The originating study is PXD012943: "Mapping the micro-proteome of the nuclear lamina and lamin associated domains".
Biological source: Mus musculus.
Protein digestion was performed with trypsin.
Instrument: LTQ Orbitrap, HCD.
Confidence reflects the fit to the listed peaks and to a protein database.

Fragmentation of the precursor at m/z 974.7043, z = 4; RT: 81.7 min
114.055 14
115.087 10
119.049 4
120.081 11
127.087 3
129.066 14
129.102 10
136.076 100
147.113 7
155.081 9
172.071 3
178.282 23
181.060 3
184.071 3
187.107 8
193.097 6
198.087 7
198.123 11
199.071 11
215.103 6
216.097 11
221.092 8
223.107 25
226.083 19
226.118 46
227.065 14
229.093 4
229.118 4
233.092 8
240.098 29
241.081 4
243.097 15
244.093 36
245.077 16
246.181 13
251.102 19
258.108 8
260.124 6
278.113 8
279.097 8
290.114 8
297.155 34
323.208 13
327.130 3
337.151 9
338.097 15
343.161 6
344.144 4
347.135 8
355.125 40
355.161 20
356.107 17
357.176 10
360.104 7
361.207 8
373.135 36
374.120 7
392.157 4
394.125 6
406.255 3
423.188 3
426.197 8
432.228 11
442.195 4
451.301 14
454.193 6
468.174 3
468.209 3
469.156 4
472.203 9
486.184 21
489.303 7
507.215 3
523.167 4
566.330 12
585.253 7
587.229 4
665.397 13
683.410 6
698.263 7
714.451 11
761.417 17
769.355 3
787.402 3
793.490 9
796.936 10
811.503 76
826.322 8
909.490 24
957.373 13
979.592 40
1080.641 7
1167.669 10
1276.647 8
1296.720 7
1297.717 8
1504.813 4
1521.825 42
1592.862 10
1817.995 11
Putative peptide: [Acetyl]-AEQDVENELLDYDEDEEPQAPQESTPAPPKKDVK - confident, 99%
Calculated monoisotopic mass: 3894.7807 Da
Precursor error: +1.9 ppm
Explained intensity: 60%
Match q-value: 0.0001
Protein's organism: Mus musculus
Order taken from the database: Q3-D4, E6-E8, L9-E17, P18-Q19, P21-Q22, P26-A27, P29-K30
Peaks accounted for: 114.055 (b1) | 129.102 (y1-H2O) | 136.076 (imm. Y) | 147.113 (y1) | 215.103 (a2) | 243.097 (b2) | 246.181 (y2) | 297.155 (internal PQA) | 323.208 (internal PPK) | 337.151 (internal EPQ-H2O) | 343.161 (a3) | 344.144 (internal DVE) | 355.125 (internal EQD-H2O) | 355.161 (internal EPQ) | 356.107 (internal EDE-H2O) | 357.176 (internal NEL) | 360.104 (internal DED) | 361.207 (y3) | 373.135 (internal EQD) | 374.120 (internal EDE) | 394.125 (internal DYD) | 406.255 (y7++) | 426.197 (internal EPQA) | 442.195 (internal PQES) | 451.301 (internal PPKK) | 468.174 (b4-H2O) | 469.156 (b4-NH3) | 472.203 (internal EQDV) | 486.184 (b4) | 489.303 (y4) | 523.167 (internal DYDE) | 566.330 (internal PPKKD) | 585.253 (b5) | 665.397 (internal PPKKDV) | 714.451 (y6) | 761.417 (y14++) | 793.490 (y7-H2O) | 796.936 (y15++) | 811.503 (y7) | 909.490 (y17++) | 957.373 (b8) | 979.592 (y9) | 1080.641 (y10) | 1167.669 (y11) | 1296.720 (y12) | 1297.717 (y12 iso1) | 1504.813 (y14-NH3) | 1521.825 (y14) | 1592.862 (y15)